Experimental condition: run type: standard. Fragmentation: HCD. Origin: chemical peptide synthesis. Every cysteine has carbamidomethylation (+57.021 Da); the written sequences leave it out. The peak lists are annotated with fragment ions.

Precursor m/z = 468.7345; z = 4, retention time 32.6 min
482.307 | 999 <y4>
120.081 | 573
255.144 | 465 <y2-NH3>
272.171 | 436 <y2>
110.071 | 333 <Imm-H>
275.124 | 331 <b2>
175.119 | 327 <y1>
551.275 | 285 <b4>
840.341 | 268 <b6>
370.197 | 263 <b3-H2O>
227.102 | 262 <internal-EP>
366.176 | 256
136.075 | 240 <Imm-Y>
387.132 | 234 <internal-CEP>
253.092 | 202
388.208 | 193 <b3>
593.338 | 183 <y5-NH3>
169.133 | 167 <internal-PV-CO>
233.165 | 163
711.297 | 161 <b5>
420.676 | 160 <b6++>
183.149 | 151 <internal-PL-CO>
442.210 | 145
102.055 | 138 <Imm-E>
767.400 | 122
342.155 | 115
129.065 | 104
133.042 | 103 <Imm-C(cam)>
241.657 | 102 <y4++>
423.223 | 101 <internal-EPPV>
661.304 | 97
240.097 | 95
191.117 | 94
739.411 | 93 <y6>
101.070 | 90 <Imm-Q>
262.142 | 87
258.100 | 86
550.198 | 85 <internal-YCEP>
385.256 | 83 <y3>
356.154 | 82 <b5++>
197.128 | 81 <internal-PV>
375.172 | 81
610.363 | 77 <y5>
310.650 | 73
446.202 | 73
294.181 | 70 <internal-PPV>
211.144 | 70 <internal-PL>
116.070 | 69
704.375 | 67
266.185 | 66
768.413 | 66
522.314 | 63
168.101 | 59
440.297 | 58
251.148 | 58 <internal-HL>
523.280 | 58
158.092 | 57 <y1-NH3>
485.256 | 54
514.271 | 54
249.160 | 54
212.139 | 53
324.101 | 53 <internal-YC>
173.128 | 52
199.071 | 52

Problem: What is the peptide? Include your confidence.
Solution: {"HHLYCEPPVEQPLPR": "99%"}

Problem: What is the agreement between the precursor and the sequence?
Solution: A theoretical m/z of 468.7360 puts the error at -3.2 ppm.